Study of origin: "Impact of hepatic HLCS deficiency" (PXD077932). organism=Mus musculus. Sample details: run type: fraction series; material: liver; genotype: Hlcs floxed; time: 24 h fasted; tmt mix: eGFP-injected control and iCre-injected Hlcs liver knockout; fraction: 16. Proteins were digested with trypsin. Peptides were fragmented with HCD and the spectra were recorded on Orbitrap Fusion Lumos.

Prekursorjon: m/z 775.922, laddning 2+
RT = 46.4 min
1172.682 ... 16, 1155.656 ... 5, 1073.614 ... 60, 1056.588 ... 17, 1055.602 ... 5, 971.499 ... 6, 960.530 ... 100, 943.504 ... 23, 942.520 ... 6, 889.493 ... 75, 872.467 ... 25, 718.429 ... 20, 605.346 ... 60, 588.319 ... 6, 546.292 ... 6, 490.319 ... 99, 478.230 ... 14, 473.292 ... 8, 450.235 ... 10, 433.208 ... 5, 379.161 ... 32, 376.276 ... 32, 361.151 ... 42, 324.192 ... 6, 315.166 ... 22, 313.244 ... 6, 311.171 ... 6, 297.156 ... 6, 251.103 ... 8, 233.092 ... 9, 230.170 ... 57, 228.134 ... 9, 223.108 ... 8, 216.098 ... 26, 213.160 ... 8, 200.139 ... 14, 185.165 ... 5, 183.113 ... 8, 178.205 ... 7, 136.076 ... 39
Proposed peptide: YSQVLANGLDNK(tmt) (confidence 99%)
PTMs: a TMT 6/10/11-plex tag on K12
Formula: C65[13C]4H112N17[15N]O22
Stretches of unproven order: Y1-S2, N7-G8
Explained peaks: 136.076 Y immonium, 185.165 internal VL-CO, 200.139 internal QV-CO, 213.160 internal VL, 216.098 internal SQ, 223.108 a2, 228.134 internal QV, 230.170 tag ion, 233.092 b2-H2O, 251.103 b2, 297.156 internal SQV-H2O, 315.166 internal SQV, 361.151 b3-H2O, 376.276 y1, 379.161 b3, 450.235 a4, 473.292 y2-NH3, 478.230 b4, 490.319 y2, 588.319 y3-NH3, 605.346 y3, 718.429 y4, 872.467 y6-NH3, 889.493 y6, 942.520 y7-H2O, 943.504 y7-NH3, 960.530 y7, 1055.602 y8-H2O, 1056.588 y8-NH3, 1073.614 y8, 1155.656 y9-NH3, 1172.682 y9